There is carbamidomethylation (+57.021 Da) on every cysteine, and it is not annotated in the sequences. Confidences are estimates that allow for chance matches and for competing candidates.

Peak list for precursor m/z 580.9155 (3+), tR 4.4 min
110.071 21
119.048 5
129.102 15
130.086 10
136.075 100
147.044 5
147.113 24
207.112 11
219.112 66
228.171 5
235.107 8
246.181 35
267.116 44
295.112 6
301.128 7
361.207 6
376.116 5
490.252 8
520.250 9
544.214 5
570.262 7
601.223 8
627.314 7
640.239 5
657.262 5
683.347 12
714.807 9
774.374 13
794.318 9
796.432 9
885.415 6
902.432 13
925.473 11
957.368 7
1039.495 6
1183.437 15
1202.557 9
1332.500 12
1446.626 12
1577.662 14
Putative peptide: YMEDYHQFHEDVK
Estimated confidence: confident, 99%
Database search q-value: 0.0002
Identified fragments:
  136.075 Imm-Y
  267.116 a2
  246.181 y2
  147.113 y1
  110.071 Imm-H
  129.102 y1-H2O
  1577.662 y12
  774.374 y6
  902.432 y7
  1446.626 y11
  130.086 y1-NH3
  1202.557 y9
  714.807 y11-H2O²⁺
  520.250 y8²⁺
  490.252 y4
  627.314 y5
  301.128 internal YH
  1039.495 y8
  885.415 y7-NH3
  295.112 b2
  361.207 y3
  376.116 internal MED
  544.214 internal DYHQ
  228.171 y2-H2O
Likely co-fragmented peptide: YAELLEEHR, charge 2, m/z 580.29; its peaks: b2 235.107, y4 570.262, y5 683.347, y6 796.432, y7 925.473

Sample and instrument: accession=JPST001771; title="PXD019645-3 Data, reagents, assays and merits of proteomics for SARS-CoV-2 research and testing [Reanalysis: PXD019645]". Experimental condition: material: cells. The digestion used trypsin. Instrument of acquisition: Orbitrap Fusion Lumos.